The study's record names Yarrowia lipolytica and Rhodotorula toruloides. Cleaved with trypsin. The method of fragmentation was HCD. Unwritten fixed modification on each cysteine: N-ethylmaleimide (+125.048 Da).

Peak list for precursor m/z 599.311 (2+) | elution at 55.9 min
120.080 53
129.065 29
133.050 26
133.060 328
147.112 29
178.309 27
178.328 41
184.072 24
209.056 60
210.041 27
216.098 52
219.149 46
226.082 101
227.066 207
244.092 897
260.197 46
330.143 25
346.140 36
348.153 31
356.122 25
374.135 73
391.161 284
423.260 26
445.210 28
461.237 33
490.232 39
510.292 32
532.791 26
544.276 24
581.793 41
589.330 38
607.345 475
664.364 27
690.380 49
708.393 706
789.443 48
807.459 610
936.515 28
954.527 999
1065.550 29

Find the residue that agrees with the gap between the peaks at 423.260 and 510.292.
The residue mass of serine (S) is 87.032, which matches the gap of 87.032.

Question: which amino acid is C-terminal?
Lysine (K).

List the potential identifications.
{"DQFVTPSYLK": 0.99}

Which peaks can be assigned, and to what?
mz,ion
954.527,y8
244.092,b2
708.393,y6
807.459,y7
607.345,y5
391.161,b3
227.066,b2-NH3
226.082,b2-H2O
374.135,b3-NH3
120.080,F immonium
216.098,a2
690.380,y6-H2O
789.443,y7-H2O
260.197,y2
490.232,b4
589.330,y5-H2O
461.237,int(PSYL)
510.292,y4
348.153,int(PSY)
147.112,y1
936.515,y8-H2O
532.791,y9-H2O^2+
423.260,y3
330.143,int(PSY-H2O)